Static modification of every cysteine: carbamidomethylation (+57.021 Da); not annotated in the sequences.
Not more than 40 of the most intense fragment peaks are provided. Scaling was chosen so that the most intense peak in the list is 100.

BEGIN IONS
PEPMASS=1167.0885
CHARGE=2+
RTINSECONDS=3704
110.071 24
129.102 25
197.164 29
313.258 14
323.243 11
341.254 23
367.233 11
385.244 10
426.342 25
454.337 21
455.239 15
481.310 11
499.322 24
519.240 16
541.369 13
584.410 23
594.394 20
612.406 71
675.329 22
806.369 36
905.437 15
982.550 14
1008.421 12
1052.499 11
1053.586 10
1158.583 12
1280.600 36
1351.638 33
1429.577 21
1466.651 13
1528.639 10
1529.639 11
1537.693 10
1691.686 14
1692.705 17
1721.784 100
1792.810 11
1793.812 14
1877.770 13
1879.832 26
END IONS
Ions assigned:
519.240	y4
675.329	y6 +GV
806.369	y7 +M
905.437	y8 +V
1052.499	y9 +F
1280.600	y11 +PM
1351.638	y12 +A
1466.651	y13 +D
1537.693	y14 +A
1721.784	y16 +PS
1792.810	y17 +A
1879.832	y18 +S
341.254	b3 +KVI
454.337	b4 +I
541.369	b5 +S
612.406	b6 +A
982.550	b10
1053.586	b11 +A
129.102	y1-18
323.243	b3-18
594.394	b6-18
313.258	a3
426.342	a4
584.410	a6
1158.583	p-17^2+
385.244	internal IISA
1793.812	y17 isotope
Plausible peptides:
#1 KVIISAPSADAPMFVMGVNEEK (very likely)
Modifications: none
Molecular formula: C103H169N25O32S2
Matched intensity: 75%
Observed mass: 2332.162 Da
Stretches of unproven order: K1-I3, P7-S8, P12-M13, G17-V18, N19-K22

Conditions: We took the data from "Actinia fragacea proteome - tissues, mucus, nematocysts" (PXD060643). The biological source of the sample is Actinia fragacea. Conditions of this sample: material: nematocysts; extract: SDT buffer protein extract, trypsin digest. Proteolysis was carried out with trypsin. The instrument was Q Exactive HF.